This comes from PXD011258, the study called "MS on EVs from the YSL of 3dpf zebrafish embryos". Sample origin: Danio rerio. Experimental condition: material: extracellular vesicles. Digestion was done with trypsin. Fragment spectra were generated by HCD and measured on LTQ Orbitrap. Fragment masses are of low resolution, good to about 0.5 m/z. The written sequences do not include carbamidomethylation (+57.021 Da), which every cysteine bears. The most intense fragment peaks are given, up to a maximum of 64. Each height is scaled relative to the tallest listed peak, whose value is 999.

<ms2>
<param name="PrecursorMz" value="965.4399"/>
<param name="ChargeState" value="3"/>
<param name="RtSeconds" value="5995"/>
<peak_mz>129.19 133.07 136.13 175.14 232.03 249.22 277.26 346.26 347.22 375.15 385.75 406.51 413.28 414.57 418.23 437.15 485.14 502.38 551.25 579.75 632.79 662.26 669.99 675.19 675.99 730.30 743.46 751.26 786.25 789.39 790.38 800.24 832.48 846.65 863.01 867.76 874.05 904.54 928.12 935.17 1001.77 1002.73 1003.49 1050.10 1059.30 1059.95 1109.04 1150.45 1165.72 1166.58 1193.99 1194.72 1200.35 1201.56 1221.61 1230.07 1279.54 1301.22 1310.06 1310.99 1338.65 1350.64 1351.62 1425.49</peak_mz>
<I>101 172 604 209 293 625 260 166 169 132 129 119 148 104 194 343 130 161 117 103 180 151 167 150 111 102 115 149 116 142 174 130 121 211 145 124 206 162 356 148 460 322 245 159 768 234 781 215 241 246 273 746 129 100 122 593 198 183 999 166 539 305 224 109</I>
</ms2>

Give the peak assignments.
136.13 imm. Y
175.14 y1
249.22 a2
277.26 b2
347.22 y3
418.23 y4
437.15 b3
502.38 y9++
662.26 b6-NH3
789.39 y14++
790.38 y7
846.65 y15++
928.12 y16++
1001.77 y17++
1050.10 y18-H2O++
1059.30 y18++
1150.45 y10
1165.72 y20++ or b20-H2O++
1193.99 y21++
1279.54 y11
1310.06 y23++
1350.64 y12
1351.62 y12 isotope

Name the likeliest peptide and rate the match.
YLCAGNVDFYNNLAEFNVDKEAGDR [very high]